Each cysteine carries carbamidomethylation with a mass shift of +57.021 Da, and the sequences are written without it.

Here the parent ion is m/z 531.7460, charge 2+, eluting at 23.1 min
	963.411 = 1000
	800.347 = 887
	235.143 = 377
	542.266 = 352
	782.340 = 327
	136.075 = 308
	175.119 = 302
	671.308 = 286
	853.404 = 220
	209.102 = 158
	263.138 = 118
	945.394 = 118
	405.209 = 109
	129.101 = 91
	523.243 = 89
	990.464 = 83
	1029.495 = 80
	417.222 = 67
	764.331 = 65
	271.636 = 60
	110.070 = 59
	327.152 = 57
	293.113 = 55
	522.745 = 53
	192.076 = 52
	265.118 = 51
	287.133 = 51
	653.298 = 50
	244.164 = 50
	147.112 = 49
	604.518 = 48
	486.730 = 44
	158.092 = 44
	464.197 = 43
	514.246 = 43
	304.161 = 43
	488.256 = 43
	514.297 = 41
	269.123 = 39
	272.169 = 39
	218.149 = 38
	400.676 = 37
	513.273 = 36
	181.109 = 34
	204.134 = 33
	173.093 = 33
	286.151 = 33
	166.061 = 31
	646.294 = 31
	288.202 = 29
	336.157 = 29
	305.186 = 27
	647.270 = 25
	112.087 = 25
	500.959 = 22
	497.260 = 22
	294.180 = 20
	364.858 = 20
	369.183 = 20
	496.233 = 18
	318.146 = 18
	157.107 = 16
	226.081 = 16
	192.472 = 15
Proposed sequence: VYEEHTER
Chance of being right: 99%
Monoisotopic mass: 1061.4778 Da
Precursor mass error: -0.3 ppm
Intensity explained: 73%
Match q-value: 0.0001
Protein: Uncharacterized protein (g.24719, A0A1B6F3W6)
Observed mass: 1061.477 Da
Explained peaks: H immonium (110.070) | R-NH3 immonium (112.087) | Y immonium (136.075) | y1-H2O (157.107) | y1-NH3 (158.092) | y1 (175.119) | a2 (235.143) | b2 (263.138) | internal-YE-CO (265.118) | y4^2+ (271.636) | y2-H2O (286.151) | y2-NH3 (287.133) | internal-YE (293.113) | y2 (304.161) | y5-H2O^2+ (327.152) | y5^2+ (336.157) | y6^2+ (400.676) | y3 (405.209) | parent-H2O^2+ (522.745) | y4 (542.266) | y5-H2O (653.298) | y5 (671.308) | y6-H2O (782.340) | y6 (800.347) | y7-H2O (945.394) | y7 (963.411)

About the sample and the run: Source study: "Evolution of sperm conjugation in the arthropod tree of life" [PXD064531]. Sample conditions: organism: Cuerna striata; material: spermatostyles (pooled from several males); extract: SDS-PAGE gel slice, in-gel tryptic digest; fraction: gel slice 3. Peptides were produced with trypsin as the protease. Instrument: Orbitrap Fusion Lumos.